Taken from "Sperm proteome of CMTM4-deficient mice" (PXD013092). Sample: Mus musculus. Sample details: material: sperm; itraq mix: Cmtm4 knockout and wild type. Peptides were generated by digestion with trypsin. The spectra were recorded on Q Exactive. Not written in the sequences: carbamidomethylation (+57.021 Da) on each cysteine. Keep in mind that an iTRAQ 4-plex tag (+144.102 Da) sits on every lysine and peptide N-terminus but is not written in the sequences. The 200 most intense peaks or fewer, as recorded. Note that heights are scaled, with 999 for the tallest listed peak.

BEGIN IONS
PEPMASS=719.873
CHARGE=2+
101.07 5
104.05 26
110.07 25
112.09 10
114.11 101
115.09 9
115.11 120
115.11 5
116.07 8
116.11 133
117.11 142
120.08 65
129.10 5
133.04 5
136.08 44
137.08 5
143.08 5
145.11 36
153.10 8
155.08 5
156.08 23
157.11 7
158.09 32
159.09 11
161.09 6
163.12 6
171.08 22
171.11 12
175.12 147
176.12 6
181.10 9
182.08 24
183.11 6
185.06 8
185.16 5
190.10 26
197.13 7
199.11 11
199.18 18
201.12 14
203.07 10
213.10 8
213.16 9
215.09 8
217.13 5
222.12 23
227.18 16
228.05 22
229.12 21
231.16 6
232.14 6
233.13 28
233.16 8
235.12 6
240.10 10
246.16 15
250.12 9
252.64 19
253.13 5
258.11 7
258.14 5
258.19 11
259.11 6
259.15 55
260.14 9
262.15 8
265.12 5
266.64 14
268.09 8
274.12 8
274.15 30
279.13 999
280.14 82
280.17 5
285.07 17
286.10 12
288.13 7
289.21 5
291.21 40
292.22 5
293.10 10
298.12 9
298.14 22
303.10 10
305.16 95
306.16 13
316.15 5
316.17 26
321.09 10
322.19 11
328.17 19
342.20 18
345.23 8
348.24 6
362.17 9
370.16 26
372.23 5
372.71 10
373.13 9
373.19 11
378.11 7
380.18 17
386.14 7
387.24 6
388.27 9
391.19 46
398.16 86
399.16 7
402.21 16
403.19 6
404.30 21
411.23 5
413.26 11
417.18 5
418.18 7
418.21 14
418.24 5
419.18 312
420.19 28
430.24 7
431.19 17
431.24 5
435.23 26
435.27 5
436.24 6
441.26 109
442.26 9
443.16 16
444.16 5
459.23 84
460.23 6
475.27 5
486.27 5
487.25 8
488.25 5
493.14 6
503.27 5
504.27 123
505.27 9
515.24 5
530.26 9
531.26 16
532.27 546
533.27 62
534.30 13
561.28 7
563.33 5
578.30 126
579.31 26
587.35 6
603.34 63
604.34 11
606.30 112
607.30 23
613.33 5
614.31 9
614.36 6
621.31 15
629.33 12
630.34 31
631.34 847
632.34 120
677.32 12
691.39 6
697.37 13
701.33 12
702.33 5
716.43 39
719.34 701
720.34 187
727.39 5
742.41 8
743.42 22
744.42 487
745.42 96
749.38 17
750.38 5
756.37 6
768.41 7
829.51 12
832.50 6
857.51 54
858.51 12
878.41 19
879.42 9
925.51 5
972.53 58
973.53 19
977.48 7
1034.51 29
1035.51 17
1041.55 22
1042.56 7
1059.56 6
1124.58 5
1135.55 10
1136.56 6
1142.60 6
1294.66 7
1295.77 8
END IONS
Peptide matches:
- NCIVLIDSTPY	0.99
Molecular formula: C61[13C]3H103N14[15N]O20S; Theoretical neutral mass: 1437.7296 Da; Explained intensity: 61%; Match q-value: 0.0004; Source protein: Small ribosomal subunit protein eS8 (Rps8, P62242); Species: Mus musculus; Neutral mass: 1437.731 Da; Termini: one end was not made by the enzyme; Stretches of unproven order: none
Assigned peaks:
reporter ion: 114.11
reporter ion: 115.11
reporter ion: 115.11
reporter ion: 116.11
reporter ion: 117.11
immonium C(cam): 133.04
immonium Y: 136.08
immonium Y iso1: 137.08
whole tag: 145.11
int TP-CO: 171.11
int TP-H2O: 181.10
y1: 182.08
int DS-H2O: 185.06
int IV-CO: 185.16
int TP: 199.11
int LI-CO: 199.18
int ID-CO: 201.12
int DS: 203.07
int IV: 213.16
int LI: 227.18
int ID: 229.12
a1: 231.16
b1: 259.15
int CI: 274.12
y2: 279.13
y2 iso1: 280.14
int IDS-H2O: 298.14
int IDS: 316.15
int LID: 342.20
y3-H2O: 362.17
int CIV: 373.19
y3: 380.18
a2: 391.19
b2: 419.18
b2 iso1: 420.19
int CIVL: 486.27
a3: 504.27
a3 iso1: 505.27
b3-NH3: 515.24
b3: 532.27
b3 iso1: 533.27
a4: 603.34
a4 iso1: 604.34
b4-H2O: 613.33
b4-NH3: 614.31
b4: 631.34
b4 iso1: 632.34
y6-H2O: 677.32
a5: 716.43
b5: 744.42
b5 iso1: 745.42
a6: 829.51
b6: 857.51
b6 iso1: 858.51
b7: 972.53
b7 iso1: 973.53
b8-H2O: 1041.55
b8-H2O iso1: 1042.56
b8: 1059.56
b9-H2O: 1142.60